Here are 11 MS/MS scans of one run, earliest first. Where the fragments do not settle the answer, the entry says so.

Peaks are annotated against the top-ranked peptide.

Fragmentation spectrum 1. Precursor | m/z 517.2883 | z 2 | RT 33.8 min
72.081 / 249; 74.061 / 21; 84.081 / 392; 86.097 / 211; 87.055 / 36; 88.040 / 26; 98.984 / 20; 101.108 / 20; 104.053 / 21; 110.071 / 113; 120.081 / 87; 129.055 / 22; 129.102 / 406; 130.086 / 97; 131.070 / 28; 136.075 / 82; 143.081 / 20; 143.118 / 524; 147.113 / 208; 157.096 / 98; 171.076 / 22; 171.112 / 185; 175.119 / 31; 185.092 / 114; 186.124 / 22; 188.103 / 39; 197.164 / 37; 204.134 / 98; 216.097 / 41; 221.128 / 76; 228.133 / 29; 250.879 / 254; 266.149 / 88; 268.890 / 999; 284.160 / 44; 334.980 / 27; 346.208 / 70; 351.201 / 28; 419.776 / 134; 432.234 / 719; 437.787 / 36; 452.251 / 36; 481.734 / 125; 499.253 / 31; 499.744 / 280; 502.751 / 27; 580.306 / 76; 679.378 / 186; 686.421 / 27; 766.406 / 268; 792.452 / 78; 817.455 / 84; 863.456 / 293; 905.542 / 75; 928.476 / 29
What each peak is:
147.11: y1 +K
204.13: y2 +G
351.20: y3 +F
452.25: y4 +T
580.31: y5 +Q
679.38: y6 +V
766.41: y7 +S
863.46: y8 +P
432.23: y8^2
171.11: b2 +AV
129.10: y1-H2O
130.09: y1-NH3
186.12: y2-H2O
143.12: a2
157.10: internal PS-CO
185.09: internal PS
228.13: internal VQ
266.15: internal VPS-H2O
284.16: internal VPS
72.08: imm. V
74.06: imm. T
84.08: imm. K-NH3
101.11: imm. K
120.08: imm. F
Candidate sequences: {"AVPSVQTFGK": "99%"}

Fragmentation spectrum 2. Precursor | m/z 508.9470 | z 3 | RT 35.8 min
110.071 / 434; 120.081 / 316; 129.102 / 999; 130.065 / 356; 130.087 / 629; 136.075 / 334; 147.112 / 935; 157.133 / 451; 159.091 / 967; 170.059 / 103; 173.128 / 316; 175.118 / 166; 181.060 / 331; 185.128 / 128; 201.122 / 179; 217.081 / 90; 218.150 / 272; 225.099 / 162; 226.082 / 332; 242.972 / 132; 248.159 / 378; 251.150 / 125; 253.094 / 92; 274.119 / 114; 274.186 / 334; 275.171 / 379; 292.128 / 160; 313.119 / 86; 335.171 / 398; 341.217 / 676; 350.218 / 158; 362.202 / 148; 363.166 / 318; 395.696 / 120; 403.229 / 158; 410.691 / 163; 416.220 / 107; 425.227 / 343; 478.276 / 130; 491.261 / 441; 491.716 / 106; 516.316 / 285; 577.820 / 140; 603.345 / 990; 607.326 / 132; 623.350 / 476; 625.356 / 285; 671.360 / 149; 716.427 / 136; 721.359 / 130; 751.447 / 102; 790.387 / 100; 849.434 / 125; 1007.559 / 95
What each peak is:
175.12: y1 +R
274.19: y2 +V
403.23: y3 +E
516.32: y4 +L
603.35: y5 +S
716.43: y6 +L
425.23: y11^3
251.15: b2 +HI
350.22: b3 +V
478.28: b4 +Q
721.36: b6 +EN
790.39: b7-H2O
395.70: b7-H2O^2
341.22: internal IVQ
110.07: imm. H
Candidate sequences: {"HIVQENSLSLEVR as its M+1 isotope": "99%"}

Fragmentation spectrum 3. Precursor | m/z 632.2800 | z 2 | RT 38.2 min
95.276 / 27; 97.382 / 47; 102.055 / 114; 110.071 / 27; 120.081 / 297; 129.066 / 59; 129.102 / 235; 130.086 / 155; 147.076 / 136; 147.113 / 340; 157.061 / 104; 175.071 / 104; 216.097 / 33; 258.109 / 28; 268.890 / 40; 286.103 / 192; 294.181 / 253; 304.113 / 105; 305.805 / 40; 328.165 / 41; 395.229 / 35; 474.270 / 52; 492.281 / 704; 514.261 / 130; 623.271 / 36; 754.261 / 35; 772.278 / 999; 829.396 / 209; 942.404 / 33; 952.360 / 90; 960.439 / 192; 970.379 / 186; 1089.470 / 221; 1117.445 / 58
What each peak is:
147.11: y1 +K
294.18: y2 +F
395.23: y3 +T
492.28: y4 +P
960.44: y8
175.07: b2 +SS
304.11: b3 +E
772.28: b7
970.38: b9 +PT
1117.45: b10 +F
129.10: y1-H2O
130.09: y1-NH3
474.27: y4-H2O
157.06: b2-H2O
286.10: b3-H2O
754.26: b7-H2O
952.36: b9-H2O
147.08: a2
623.27: parent-H2O^2
102.06: imm. E
120.08: imm. F
Candidate sequences: {"SSEMTVDPTFK with a sodium ion in place of a proton (+21.982 Da); the site is not settled": "90%"}

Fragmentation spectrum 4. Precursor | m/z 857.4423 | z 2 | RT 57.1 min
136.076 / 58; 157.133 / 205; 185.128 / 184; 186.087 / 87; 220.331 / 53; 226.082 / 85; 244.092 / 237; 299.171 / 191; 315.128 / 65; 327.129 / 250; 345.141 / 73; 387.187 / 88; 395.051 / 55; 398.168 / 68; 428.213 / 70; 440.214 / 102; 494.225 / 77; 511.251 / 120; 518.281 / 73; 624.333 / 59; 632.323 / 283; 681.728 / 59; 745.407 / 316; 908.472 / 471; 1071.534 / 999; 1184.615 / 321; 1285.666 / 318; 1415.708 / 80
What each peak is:
518.28: y4
632.32: y5 +N
745.41: y6 +L
908.47: y7 +Y
1071.53: y8 +Y
1184.62: y9 +I
1285.67: y10 +T
185.13: b2 +IA
299.17: b3 +N
428.21: b4 +E
387.19: y3-H2O
511.25: b5-H2O
624.33: b6-H2O
157.13: a2
186.09: internal AN
226.08: internal NE-H2O
244.09: internal NE
315.13: internal ANE
327.13: internal NET-H2O
345.14: internal NET
440.21: internal IYY
136.08: imm. Y
Candidate sequences: {"IANETIYYLNLEEK as its M+1 isotope": "99%"}

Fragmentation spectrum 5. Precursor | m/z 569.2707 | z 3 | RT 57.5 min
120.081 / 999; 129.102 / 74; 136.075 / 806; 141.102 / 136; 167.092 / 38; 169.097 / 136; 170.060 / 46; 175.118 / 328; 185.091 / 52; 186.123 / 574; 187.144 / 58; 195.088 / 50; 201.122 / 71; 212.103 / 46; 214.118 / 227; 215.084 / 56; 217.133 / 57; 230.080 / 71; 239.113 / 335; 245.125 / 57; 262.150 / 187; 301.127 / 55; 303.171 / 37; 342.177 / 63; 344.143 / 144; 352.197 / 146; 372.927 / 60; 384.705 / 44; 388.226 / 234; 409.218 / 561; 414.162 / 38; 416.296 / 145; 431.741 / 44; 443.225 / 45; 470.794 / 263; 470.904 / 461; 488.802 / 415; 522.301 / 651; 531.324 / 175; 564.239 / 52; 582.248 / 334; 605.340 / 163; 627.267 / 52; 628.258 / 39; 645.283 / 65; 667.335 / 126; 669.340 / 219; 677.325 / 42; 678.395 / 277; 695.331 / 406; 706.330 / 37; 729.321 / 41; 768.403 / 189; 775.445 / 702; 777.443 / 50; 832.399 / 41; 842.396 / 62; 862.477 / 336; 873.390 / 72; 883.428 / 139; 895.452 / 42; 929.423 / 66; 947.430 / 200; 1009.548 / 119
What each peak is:
175.12: y1 +R
262.15: y2 +S
409.22: y3 +F
522.30: y4 +I
669.34: y5 +M(+15.99)
832.40: y6 +Y
947.43: y7 +D
214.12: b2 +NV
342.18: b3 +Q
443.23: b4 +T
645.28: b6 +DS
873.39: b8 +LD
245.13: y2-NH3
605.34: y5-CH4SO
768.40: y6-CH4SO
883.43: y7-CH4SO
929.42: y7-H2O
627.27: b6-H2O
628.26: b6-NH3
186.12: a2
201.12: internal SL
120.08: imm. F
136.08: imm. Y
Candidate sequences: {"NVQTDSLDYM(+15.99)IFSR as its M+1 isotope": "99%"}

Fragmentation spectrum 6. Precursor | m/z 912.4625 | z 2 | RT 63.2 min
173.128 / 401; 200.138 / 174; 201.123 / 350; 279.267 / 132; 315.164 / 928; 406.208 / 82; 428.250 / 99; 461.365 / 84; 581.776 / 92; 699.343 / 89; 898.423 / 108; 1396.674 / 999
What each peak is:
406.21: y3 +MQK
898.42: y7
1396.67: y12
201.12: b2 +SI
315.16: b3 +N
428.25: b4 +L
173.13: a2
Candidate sequences: {"SINLPSSNIYTDIMQK": "90%"}

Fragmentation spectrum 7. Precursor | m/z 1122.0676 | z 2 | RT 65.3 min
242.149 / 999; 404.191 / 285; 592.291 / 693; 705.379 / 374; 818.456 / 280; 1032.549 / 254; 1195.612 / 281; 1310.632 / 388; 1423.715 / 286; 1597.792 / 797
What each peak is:
592.29: y5
705.38: y6 +I
818.46: y7 +I
1032.55: y9 +DV
1195.61: y10 +Y
1310.63: y11 +D
1423.72: y12 +I
1597.79: y14 +SS
242.15: b2 +LQ
404.19: internal QFQ
Candidate sequences: {"LQFQQSSIDYDVIIQESTK as its M+1 isotope": "99%"}

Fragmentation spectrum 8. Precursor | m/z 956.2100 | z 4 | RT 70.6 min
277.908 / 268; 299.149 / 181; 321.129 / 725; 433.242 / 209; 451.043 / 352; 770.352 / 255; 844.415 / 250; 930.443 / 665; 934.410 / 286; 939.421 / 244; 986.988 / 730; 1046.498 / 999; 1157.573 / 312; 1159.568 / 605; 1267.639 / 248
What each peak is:
1157.57: y10
844.42: y15^2
930.44: y17^2 +TA
986.99: y18^2 +L
770.35: b7
1046.50: b9 +YL
1159.57: b10 +L
Candidate sequences: {"SVDLSHMYLLNGSSDTQLTATNESVADLSHQMISR as its M+1 isotope": "55%"}

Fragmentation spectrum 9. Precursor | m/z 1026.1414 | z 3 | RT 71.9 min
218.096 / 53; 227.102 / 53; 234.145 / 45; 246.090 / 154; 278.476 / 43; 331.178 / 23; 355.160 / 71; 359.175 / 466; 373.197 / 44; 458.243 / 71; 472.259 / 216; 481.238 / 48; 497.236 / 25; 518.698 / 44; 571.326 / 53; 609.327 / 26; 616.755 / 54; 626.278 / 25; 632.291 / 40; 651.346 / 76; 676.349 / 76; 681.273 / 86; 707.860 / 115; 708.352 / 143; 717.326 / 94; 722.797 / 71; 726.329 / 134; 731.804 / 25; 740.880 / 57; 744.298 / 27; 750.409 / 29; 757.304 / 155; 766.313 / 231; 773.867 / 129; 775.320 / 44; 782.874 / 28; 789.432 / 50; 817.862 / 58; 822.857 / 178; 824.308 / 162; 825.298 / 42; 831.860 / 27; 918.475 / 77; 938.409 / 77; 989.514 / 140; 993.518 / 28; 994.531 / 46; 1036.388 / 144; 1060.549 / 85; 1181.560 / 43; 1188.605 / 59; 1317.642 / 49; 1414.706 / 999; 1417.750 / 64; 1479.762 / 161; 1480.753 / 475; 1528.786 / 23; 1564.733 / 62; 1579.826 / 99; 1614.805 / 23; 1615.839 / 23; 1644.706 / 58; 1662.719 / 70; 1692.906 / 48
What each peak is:
234.15: y2 +SK
676.35: y6
789.43: y7 +I
918.48: y8 +E
989.51: y9 +A
1060.55: y10 +A
1188.61: y11 +Q
1317.64: y12 +E
1414.71: y13 +P
707.86: y13^2
1614.81: y15 +SI
824.31: b6
1036.39: b8 +PD
518.70: b8^2
616.76: b10^2 +PV
681.27: b11^2 +E
731.80: b12^2 +T
775.32: b13^2 +S
1662.72: b14 +I
831.86: b14^2
373.20: b3-H3PO4
726.33: b6-H3PO4
938.41: b8-H3PO4
632.29: b11-H3PO4^2
722.80: b12-H2O^2
766.31: b13-H2O^2
1564.73: b14-H3PO4
1644.71: b14-H2O
782.87: b14-H3PO4^2
822.86: b14-H2O^2
227.10: internal PE
355.16: internal PEQ
497.24: internal PEQAA
626.28: internal PEQAAE
Candidate sequences: {"RFS(+79.97)SEHPDPVETSIPEQAAEIAEELSK": "65%", "RFSS(+79.97)EHPDPVETSIPEQAAEIAEELSK": "30%"}
Localization is not certain.

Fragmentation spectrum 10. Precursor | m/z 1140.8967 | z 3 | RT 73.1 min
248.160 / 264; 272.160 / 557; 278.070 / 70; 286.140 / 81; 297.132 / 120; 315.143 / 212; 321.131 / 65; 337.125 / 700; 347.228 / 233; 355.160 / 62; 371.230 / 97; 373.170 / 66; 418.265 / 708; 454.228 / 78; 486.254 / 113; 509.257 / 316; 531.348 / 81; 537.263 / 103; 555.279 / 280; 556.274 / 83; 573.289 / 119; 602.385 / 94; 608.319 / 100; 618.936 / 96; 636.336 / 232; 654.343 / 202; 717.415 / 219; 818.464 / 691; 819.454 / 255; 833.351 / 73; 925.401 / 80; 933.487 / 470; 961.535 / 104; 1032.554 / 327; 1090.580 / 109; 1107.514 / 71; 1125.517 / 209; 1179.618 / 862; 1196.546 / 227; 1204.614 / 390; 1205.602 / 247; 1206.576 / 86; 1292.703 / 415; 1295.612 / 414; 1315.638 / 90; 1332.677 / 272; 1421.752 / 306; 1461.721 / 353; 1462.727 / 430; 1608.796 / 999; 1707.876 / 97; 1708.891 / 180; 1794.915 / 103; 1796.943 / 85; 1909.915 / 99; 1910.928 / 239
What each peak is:
248.16: y2 +TK
509.26: y5 +SSS
608.32: y6 +V
818.46: y8 +PL
933.49: y9 +D
1032.55: y10 +V
1179.62: y11 +F
1292.70: y12 +I
1421.75: y13 +E
1204.61: y23^2
925.40: b9
1125.52: b11 +SI
1196.55: b12 +A
1295.61: b13 +V
1332.68: y26-NH3^2
297.13: b6-H2O^2
1107.51: b11-H2O
272.16: internal SIA
371.23: internal SIAV
373.17: internal DGSL
Candidate sequences: {"ELSHSGQADSIAVTTEDGSLEIFVDPLVSSSTK as its M+1 isotope": "90%"}

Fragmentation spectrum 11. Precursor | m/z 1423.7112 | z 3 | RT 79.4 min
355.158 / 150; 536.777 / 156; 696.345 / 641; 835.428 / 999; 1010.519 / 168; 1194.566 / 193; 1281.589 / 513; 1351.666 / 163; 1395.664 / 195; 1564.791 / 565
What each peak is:
835.43: y7
1194.57: y10 +TEE
1281.59: y11 +S
1564.79: y14 +GLL
696.35: b7
1351.67: b13
Candidate sequences: {"QNVPAGEILDSLNPENIEISSGNPNVGLLSTEEPSYNQVK as its M+3 isotope": "55%"}

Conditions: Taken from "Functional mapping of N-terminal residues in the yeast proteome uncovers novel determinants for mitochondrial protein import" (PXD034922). The sample material stems from Saccharomyces cerevisiae. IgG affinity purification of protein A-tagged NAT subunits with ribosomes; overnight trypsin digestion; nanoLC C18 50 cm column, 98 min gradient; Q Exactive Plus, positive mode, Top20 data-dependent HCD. Conditions of this sample: strain: BY4741; material: cells; genotype: NAT3-protein A tagged; treatment: bait Nat3p (NatB); extract: IgG affinity purification of translating ribosomes (sel-TRAP). Enzyme used for proteolysis: trypsin. The fragmentation method was HCD.